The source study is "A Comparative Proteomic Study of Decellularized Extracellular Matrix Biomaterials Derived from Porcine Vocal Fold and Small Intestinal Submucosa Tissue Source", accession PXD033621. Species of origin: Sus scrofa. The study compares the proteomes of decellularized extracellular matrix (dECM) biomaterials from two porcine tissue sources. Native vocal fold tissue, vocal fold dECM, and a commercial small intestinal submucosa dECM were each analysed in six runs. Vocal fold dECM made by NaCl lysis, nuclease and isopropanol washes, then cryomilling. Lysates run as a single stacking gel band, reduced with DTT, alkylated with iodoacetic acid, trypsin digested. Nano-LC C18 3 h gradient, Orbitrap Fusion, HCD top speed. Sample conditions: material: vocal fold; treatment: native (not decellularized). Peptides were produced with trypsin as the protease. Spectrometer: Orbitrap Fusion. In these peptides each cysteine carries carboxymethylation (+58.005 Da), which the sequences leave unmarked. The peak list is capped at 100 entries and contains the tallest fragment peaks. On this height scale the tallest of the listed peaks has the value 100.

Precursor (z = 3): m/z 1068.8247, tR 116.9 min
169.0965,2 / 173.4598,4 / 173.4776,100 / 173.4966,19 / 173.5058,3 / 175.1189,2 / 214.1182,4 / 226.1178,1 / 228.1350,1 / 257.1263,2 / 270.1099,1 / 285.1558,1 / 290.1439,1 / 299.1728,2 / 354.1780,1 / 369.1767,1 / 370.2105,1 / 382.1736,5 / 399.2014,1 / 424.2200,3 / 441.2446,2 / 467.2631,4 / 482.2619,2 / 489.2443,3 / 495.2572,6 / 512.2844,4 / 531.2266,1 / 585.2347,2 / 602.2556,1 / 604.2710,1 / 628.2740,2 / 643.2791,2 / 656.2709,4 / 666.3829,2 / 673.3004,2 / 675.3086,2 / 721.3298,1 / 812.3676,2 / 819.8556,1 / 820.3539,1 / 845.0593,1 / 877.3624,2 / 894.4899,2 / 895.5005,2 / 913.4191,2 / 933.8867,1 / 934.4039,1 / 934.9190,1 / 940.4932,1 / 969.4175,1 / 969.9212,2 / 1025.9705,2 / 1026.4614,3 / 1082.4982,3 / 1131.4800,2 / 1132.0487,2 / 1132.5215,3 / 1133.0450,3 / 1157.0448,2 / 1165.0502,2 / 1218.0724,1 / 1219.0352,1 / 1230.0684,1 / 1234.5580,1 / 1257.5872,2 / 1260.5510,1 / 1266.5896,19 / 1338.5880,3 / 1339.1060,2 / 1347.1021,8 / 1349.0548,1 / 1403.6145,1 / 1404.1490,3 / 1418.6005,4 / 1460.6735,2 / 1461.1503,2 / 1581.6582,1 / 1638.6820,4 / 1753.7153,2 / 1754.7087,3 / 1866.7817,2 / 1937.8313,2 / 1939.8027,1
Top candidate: AAAANLCPGDVILAIDGYGTESMTHADAQDR (high, 99%)
Chemical formula: C133H210N38O50S2 | Theoretical neutral mass: 3203.4499 Da | Precursor mass error: +0.7 ppm | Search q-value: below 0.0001 | Neutral mass: 3203.452 Da
Explained peaks:
* 175.1189 = y1
* 290.1439 = y2
* 489.2443 = y4
* 604.2710 = y5
* 675.3086 = y6
* 812.3676 = y7
* 913.4191 = y8
* 1131.4800 = y10
* 1260.5510 = y11
* 1418.6005 = y13
* 1581.6582 = y14
* 1638.6820 = y15
* 819.8556 = y15²⁺
* 1753.7153 = y16
* 877.3624 = y16²⁺
* 1866.7817 = y17
* 933.8867 = y17²⁺
* 1937.8313 = y18
* 969.4175 = y18²⁺
* 1025.9705 = y19²⁺
* 1082.4982 = y20²⁺
* 1132.0487 = y21²⁺
* 1218.0724 = y23²⁺
* 1266.5896 = y24²⁺
* 1347.1021 = y25²⁺
* 1403.6145 = y26²⁺
* 1460.6735 = y27²⁺
* 214.1182 = b3
* 285.1558 = b4
* 399.2014 = b5
* 512.2844 = b6
* 673.3004 = b7
* 1026.4614 = y9-H2O
* 1257.5872 = y24-H2O²⁺
* 1338.5880 = y25-NH3²⁺
* 382.1736 = b5-NH3
* 495.2572 = b6-NH3
* 656.2709 = b7-NH3
* 257.1263 = internal AAN
* 270.1099 = internal PGD
* 299.1728 = internal ANL
* 369.1767 = internal PGDV
* 370.2105 = internal AANL
* 482.2619 = internal PGDVI
* 820.3539 = y15²⁺ 13C
* 969.9212 = y18²⁺ 13C
* 1754.7087 = y16 13C